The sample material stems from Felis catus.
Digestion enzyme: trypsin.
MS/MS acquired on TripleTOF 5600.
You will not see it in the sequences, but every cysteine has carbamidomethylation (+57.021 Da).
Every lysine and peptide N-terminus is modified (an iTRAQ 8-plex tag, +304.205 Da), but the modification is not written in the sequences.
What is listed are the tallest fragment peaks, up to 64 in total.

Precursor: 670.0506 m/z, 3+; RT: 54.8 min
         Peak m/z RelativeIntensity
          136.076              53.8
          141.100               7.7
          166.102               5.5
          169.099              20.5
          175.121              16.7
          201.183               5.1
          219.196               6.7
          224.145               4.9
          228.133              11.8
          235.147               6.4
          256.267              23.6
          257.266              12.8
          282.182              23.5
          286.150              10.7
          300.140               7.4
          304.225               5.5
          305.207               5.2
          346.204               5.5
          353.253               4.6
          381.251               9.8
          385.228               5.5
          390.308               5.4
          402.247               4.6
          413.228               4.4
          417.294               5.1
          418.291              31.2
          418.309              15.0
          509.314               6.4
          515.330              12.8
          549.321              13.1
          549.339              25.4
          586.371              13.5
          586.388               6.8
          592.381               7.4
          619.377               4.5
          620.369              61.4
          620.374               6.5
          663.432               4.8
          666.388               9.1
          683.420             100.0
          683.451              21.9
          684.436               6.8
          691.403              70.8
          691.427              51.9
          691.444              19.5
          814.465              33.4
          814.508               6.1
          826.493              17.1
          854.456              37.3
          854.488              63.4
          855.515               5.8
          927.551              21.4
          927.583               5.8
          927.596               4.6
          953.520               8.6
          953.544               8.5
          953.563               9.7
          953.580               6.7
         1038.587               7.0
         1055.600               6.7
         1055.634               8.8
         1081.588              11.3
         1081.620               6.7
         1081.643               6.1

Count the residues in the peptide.
15 amino acid residues.

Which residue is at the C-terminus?
Arginine, i.e. R.

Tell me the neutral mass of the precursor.
Applying (m/z − 1.00728) × 3 yields 2007.130 Da.

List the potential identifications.
* LMAAYVQLMPALVQR | 0.99

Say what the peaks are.
136.08 = Imm-Y | 169.10 = internal PA | 175.12 = y1 | 228.13 = internal VQ | 282.18 = internal PAL | 286.15 = y2-NH3 | 300.14 = internal MPA | 381.25 = internal PALV | 390.31 = a1 | 402.25 = y3 | 418.29 = b1 | 515.33 = y4 | 549.34 = b2 | 586.37 = y5 | 592.38 = a3 | 620.37 = b3 | 666.39 = y6-NH3 | 683.42 = y6 | 691.40 = b4 | 814.47 = y7 | 854.49 = b5 | 927.55 = y8 | 953.54 = b6 | 1038.59 = y9-NH3 | 1055.60 = y9 | 1081.59 = b7

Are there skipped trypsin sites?
No site was missed.

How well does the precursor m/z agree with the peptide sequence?
Taking 670.0511 as the calculated m/z, the error equals -0.8 ppm.

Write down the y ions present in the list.
y1, y3, y4, y5, y6, y7, y8 and y9.